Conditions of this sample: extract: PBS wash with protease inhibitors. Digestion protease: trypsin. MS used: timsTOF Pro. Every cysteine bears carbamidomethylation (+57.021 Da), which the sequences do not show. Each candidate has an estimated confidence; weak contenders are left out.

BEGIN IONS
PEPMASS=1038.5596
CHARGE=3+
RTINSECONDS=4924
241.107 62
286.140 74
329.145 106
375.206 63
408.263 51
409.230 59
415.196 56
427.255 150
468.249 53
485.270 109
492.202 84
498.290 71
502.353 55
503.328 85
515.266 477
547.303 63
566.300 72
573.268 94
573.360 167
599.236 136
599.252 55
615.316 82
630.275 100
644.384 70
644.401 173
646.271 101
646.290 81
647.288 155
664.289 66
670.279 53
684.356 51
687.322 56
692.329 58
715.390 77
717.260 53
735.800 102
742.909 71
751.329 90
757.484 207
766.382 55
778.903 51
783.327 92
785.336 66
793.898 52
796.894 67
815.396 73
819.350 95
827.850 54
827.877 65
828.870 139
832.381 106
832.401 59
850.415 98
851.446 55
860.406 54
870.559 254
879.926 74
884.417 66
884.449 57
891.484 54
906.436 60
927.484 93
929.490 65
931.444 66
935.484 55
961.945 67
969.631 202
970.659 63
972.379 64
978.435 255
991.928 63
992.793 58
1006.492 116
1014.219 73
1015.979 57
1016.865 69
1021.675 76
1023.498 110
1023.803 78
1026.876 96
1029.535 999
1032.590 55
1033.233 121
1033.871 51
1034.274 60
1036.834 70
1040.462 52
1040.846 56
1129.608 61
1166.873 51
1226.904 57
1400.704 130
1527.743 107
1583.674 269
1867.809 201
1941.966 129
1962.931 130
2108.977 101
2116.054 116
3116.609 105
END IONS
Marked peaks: 573.360 is y_5; 644.401 is y_6 +A; 757.484 is y_7 +I; 870.559 is y_8 +I; 969.631 is y_9 +V; 615.316 is b_5; 815.396 is b_7 +AE; 1527.743 is b_13; 850.415 is b_15(2+) +GD; 1023.498 is b_19(2+)
Proposed sequence: VLCELAELQDKEVGDGTTSVVIIAAELLK
Posterior probability: 90%
Mods: only the fixed ones
Chemical formula: C136H233N33O47S
Calculated monoisotopic mass: 3112.6577 Da
Mass error: -0.2 ppm
Matched intensity: 14%
Cleavages seen: 10 of 28
Precursor neutral mass: 3112.657 Da
Order not fixed by the main ion series: V1-L5, A6-E7, L8-V13, G14-D15, G16-S19, A25-K29